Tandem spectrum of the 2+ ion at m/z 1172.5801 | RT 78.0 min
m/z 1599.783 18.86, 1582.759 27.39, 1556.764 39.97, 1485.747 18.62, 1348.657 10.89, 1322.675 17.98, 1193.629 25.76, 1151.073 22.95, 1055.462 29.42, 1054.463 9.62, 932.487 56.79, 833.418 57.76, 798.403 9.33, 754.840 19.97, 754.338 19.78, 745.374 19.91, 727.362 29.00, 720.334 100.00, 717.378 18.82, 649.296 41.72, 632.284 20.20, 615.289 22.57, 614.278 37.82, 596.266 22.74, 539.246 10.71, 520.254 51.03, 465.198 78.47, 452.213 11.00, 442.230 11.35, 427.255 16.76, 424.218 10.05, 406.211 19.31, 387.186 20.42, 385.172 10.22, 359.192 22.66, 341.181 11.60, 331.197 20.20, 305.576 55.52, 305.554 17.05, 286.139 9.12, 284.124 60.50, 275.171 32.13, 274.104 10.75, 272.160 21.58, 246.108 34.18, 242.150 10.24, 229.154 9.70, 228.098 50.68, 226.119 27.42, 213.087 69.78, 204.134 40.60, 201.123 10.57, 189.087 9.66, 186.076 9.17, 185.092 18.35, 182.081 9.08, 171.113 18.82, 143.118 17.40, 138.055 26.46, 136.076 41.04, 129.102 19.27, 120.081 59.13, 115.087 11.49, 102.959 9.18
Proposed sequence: STGLTDGIAYEFR[+0.9840]VIAENMAGK
Match confidence: 90%
Modified residues: citrullination on R13 | Formula: C102H162N26O35S | Calculated mass: 2343.1417 Da | Explained intensity: 58% | Backbone bonds with an ion: 13 of 21 | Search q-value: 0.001 | Measured neutral mass: 2343.146 Da | Residues the ladder does not order: S1-T2, T5-G7, A9-R13, G21-K22
Fragment annotation:
m/z 204.134: y_2
m/z 275.171: y_3
m/z 406.211: y_4
m/z 520.254: y_5
m/z 649.296: y_6
m/z 720.334: y_7
m/z 833.418: y_8
m/z 932.487: y_9
m/z 1599.783: y_14
m/z 189.087: b_2
m/z 246.108: b_3
m/z 359.192: b_4
m/z 632.284: b_7
m/z 745.374: b_8
m/z 129.102: y_1-H2O
m/z 1348.657: y_12-NH3
m/z 1582.759: y_14-NH3
m/z 228.098: b_3-H2O
m/z 341.181: b_4-H2O
m/z 442.230: b_5-H2O
m/z 614.278: b_7-H2O
m/z 727.362: b_8-H2O
m/z 798.403: b_9-H2O
m/z 331.197: a_4
m/z 717.378: a_8
m/z 143.118: GL-CO internal
m/z 171.113: GL internal
m/z 242.150: GIA internal
m/z 272.160: TGL internal
m/z 274.104: TDG internal
m/z 286.139: DGI internal
m/z 387.186: GLTD internal
m/z 120.081: imm. F
m/z 136.076: imm. Y

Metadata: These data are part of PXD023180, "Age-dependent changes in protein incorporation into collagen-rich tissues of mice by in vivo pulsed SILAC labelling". Sample species: Mus musculus. Experimental condition: treatment: pulsed SILAC heavy lysine diet. Protein cleavage by trypsin. Ions fragmented via HCD.